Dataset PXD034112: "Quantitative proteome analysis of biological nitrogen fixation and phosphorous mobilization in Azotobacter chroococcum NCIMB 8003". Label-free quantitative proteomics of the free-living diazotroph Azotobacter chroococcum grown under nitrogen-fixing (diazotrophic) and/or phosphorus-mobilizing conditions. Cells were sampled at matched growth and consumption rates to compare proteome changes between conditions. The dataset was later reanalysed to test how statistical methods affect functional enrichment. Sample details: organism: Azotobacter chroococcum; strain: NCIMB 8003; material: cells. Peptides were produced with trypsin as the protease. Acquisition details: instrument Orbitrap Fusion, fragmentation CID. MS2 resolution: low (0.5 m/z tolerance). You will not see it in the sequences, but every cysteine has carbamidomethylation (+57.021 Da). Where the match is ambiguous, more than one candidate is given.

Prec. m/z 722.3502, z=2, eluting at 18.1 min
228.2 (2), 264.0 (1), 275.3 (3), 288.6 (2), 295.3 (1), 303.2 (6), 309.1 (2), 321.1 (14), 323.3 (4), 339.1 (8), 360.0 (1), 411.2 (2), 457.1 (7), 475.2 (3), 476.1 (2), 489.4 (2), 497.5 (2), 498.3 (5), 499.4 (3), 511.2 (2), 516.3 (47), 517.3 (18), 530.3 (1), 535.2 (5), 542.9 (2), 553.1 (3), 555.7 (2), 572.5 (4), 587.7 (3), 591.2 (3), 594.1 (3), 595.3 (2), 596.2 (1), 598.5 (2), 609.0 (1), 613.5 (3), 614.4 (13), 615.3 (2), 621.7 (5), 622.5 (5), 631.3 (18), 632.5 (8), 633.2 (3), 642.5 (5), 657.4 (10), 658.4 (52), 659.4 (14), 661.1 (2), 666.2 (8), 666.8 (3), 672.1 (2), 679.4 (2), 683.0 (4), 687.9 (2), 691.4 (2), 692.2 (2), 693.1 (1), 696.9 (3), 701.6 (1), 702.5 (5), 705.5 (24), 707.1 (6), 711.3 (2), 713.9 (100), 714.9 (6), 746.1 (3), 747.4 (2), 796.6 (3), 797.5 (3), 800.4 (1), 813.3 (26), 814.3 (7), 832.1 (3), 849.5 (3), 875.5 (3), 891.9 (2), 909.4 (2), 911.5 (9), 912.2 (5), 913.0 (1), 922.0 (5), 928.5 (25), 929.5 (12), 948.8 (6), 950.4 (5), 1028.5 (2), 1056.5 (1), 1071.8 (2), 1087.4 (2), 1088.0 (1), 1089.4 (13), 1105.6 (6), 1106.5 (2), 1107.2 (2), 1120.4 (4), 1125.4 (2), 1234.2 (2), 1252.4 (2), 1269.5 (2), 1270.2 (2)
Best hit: NSHPVYDDQGRR
Estimated confidence: almost certain
Other possibilities: none in contention
PTMs: none; Molecular formula: C59H90N22O21; Calculated mass: 1442.6651 Da; Mass error: +14.4 ppm; Intensity explained: 32%; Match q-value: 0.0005; Neutral mass: 1442.686 Da; Order taken from the database: N1-H3, P4-V5, Y6-D7, Q9-R12
Annotation: y4 516.3, y5 631.3, y7 909.4, y9 1105.6, b3 339.1, b5 535.2, b7 813.3, b8 928.5, y4-H2O 498.3, y5-NH3 614.4, b3-H2O 321.1, b8-NH3 911.5, a9 1028.5, y5-NH3 isotope 615.3, y5 isotope 632.5, b7 isotope 814.3, b8 isotope 929.5, y9 isotope 1106.5